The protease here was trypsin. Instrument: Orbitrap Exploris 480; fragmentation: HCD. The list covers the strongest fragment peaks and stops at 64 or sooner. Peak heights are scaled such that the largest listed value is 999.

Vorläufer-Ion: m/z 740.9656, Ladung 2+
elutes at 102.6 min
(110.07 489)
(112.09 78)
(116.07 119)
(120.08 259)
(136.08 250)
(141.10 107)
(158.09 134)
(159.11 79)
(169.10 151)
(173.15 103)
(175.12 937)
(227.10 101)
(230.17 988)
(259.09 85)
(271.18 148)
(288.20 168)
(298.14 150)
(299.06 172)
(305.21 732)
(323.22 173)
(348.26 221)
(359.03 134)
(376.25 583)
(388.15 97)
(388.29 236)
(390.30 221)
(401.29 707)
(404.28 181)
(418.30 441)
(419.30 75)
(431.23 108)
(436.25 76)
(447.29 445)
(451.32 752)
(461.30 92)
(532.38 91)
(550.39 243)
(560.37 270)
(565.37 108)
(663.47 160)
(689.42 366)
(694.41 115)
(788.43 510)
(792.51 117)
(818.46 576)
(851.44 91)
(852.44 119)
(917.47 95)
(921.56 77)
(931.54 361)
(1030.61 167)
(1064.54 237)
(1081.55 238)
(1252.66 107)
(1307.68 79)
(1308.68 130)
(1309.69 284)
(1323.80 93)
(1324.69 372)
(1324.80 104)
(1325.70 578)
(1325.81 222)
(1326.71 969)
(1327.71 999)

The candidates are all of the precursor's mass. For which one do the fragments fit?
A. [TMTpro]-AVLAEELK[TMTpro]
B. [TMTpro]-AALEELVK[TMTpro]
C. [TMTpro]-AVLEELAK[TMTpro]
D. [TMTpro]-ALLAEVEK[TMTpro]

B ([TMTpro]-AALEELVK[TMTpro]).

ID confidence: very high
What each peak is: 451.32 y1 | 305.21 tag ion | 376.25 b1 | 818.46 b5 | 447.29 b2 | 689.42 b4 | 931.54 b6 | 560.37 b3 | 550.39 y2 | 348.26 a1 | 1030.61 b7 | 663.47 y3 | 792.51 y4 | 532.38 a3 | 921.56 y5 | 419.30 a2
Likely co-fragmented peptide: [TMTpro]-IFEGTNDILR (2+, m/z 741.42): 175.12 y1 | 288.20 y2 | 401.29 y3 | 565.37 b2 | 694.41 b3 | 788.43 y7 | 917.47 y8 | 1064.54 y9 | 1081.55 b7